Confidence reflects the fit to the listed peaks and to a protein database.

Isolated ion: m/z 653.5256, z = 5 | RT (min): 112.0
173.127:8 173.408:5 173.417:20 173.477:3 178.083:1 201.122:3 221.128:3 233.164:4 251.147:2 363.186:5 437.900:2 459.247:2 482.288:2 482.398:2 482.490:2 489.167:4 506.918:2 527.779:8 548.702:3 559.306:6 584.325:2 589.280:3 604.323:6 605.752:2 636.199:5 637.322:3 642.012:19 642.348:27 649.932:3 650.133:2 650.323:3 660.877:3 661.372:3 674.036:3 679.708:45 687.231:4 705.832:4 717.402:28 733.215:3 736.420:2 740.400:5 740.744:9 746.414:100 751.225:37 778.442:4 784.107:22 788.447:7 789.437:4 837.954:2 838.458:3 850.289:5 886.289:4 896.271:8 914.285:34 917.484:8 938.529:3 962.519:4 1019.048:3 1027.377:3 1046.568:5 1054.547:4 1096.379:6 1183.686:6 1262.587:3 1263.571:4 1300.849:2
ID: M[Oxidation]PC[Carboxymethyl]TEDYLSLILNRLC[Carboxymethyl]VLHEKTPVSEK (very strong, 99%)
Explained intensity: 76% | Backbone bonds with an ion: 14 of 26 | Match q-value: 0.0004 | From protein: Albumin (ALB, P02769) | Taxon: Bos taurus | Observed mass: 3262.592 Da
What each peak is: 363.186 [y3] | 559.306 [y5] | 788.447 [y7] | 917.484 [y8] | 459.247 [y8 2+] | 1054.547 [y9] | 527.779 [y9 2+] | 584.325 [y10 2+] | 604.323 [y15 3+] | 962.519 [y16 2+] | 642.012 [y16 3+] | 1019.048 [y17 2+] | 679.708 [y17 3+] | 717.402 [y18 3+] | 746.414 [y19 3+] | 784.107 [y20 3+] | 838.458 [y21 3+] | 636.199 [b5] | 751.225 [b6] | 914.285 [b7] | 1027.377 [b8] | 642.348 [y6-H2O] | 687.231 [b6-CH4SO] | 733.215 [b6-H2O] | 850.289 [b7-CH4SO] | 896.271 [b7-H2O] | 886.289 [a7] | 173.127 [internal LS-CO] | 201.122 [internal LS] | 251.147 [internal LH] | 489.167 [internal PC[Carboxymethyl]TE]

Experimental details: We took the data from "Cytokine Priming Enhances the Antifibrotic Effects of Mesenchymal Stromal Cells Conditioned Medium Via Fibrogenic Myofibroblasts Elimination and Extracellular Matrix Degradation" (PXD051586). The origin of the sample is Homo sapiens. Conditions of this sample: strain: adipose-derived mesenchymal stromal cells; material: conditioned medium; treatment: none (resting); extract: proteins retained on 3 kDa filter. Digest: trypsin. Instrument of acquisition: Orbitrap Fusion.